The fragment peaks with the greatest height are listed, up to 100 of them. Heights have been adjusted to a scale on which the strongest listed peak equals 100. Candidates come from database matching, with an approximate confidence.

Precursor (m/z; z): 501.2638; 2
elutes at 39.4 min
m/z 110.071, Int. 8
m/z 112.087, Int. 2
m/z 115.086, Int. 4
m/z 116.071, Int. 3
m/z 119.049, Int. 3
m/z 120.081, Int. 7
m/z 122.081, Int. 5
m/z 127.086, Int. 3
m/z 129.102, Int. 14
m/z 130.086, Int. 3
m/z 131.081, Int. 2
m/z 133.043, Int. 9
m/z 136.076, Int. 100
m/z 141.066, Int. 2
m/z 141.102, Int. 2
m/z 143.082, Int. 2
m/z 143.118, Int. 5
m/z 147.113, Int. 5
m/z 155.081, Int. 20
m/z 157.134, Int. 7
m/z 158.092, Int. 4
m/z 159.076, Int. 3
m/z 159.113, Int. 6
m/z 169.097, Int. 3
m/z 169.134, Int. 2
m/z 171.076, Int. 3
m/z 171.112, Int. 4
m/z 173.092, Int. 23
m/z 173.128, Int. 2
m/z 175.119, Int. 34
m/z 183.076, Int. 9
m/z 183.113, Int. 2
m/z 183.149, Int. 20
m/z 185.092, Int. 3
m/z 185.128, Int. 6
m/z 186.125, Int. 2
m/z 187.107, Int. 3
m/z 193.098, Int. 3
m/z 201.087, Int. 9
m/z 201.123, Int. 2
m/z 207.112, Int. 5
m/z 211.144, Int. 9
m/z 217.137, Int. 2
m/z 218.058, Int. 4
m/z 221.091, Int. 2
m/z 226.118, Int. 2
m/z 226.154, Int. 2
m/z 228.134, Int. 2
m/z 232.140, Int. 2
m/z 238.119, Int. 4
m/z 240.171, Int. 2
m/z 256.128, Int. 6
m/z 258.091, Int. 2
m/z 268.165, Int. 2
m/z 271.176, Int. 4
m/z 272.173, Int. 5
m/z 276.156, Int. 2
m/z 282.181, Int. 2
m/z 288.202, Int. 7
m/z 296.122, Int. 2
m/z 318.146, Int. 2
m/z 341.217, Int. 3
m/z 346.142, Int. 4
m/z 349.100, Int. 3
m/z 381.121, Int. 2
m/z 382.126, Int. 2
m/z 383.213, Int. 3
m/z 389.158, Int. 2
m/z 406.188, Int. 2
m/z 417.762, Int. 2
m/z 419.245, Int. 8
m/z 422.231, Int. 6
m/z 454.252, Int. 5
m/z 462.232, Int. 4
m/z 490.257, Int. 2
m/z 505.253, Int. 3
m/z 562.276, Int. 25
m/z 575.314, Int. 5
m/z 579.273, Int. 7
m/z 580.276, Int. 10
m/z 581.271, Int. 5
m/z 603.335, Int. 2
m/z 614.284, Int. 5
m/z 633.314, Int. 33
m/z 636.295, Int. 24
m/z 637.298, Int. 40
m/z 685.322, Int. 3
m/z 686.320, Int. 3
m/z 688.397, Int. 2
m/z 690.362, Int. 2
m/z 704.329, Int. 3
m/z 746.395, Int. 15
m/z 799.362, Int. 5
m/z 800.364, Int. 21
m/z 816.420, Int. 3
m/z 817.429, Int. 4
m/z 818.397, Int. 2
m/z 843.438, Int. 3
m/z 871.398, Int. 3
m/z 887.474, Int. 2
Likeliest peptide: TGPLAGVC[Carbamidomethyl]AR [0.99]
Share of listed intensity explained: 23%; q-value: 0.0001; From protein: Thiol peroxidase (tpx, Q1LIT6); Species: Cupriavidus metallidurans; Neutral mass: 1000.513 Da; Order taken from the database: T1-G2, C8-A9
Marked peaks:
ion	m/z
immonium R-NH3	112.087
a2	131.081
immonium C(cam)	133.043
b2-H2O	141.066
y1-NH3	158.092
b2	159.076
y1	175.119
a3	228.134
b3-H2O	238.119
b3	256.128
internal-GPL	268.165
internal-PLA	282.181
internal-LAGV	341.217
y3-NH3	389.158
y3	406.188
y8^2	422.231
y4	505.253
y5	562.276
y6	633.314
y7	746.395
Apparently also in the isolation window: EAYGC[Carbamidomethyl]MIR/2 at m/z 500.22, with b2 201.087, y2 288.202, y3 419.245, y4 579.273, y5 636.295, y6 799.362

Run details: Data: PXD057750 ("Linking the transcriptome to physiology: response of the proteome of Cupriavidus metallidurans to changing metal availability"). Material from Cupriavidus metallidurans CH34 was analysed. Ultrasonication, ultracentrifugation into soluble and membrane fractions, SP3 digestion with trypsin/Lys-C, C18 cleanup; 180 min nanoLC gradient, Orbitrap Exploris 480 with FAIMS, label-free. Sample conditions: medium: Tris-buffered mineral salt medium with sodium gluconate. The digest was prepared with trypsin. How were the spectra acquired? On Orbitrap Exploris 480, using HCD.